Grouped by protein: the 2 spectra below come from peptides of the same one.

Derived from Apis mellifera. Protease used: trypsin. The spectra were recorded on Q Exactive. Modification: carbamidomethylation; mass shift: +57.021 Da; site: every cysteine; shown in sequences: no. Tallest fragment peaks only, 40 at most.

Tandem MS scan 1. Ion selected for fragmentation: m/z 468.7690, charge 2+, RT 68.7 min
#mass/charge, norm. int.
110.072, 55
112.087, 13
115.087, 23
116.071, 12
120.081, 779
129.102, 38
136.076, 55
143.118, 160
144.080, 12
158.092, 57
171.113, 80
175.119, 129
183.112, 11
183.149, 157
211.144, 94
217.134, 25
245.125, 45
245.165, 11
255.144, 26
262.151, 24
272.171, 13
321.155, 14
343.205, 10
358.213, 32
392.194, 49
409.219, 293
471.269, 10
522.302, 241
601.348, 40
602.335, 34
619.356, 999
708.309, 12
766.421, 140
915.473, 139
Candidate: GLFPIFSR
Confidence: 0.99
Next best: none
Matched peaks: y1 = 175.12; y2 = 262.15; y3 = 409.22; y4 = 522.30; y5 = 619.36; y6 = 766.42; b2 = 171.11; y1-NH3 = 158.09; y2-NH3 = 245.13; y3-NH3 = 392.19; y5-H2O = 601.35; y5-NH3 = 602.34; a2 = 143.12; internal-PI-CO = 183.15; internal-PI = 211.14; internal-LFP = 358.21; immonium R-NH3 = 112.09; immonium F = 120.08

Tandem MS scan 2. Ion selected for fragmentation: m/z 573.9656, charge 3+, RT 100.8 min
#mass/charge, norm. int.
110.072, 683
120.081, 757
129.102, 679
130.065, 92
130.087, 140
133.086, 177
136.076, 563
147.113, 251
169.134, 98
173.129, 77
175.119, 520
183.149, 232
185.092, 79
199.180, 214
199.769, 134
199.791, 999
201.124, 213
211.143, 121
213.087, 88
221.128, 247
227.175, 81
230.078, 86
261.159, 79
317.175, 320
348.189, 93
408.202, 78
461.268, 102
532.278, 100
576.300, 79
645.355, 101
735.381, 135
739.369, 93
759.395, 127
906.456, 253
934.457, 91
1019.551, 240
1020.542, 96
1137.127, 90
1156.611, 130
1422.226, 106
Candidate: DPLTHHLFNLEVER
Confidence: 0.99
Next best: none
Matched peaks: y1 = 175.12; y4 = 532.28; y5 = 645.36; y6 = 759.40; y8 = 1019.55; y9 = 1156.61; b2 = 213.09; a2 = 185.09; immonium H = 110.07; immonium F = 120.08

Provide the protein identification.
Cytochrome P450 6a14-like (LOC724946, A0A7M6UEN5).

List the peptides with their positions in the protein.
GLFPIFSR (106-113), DPLTHHLFNLEVER (114-127).

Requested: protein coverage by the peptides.
They account for 22 of the protein's 501 residues (4%).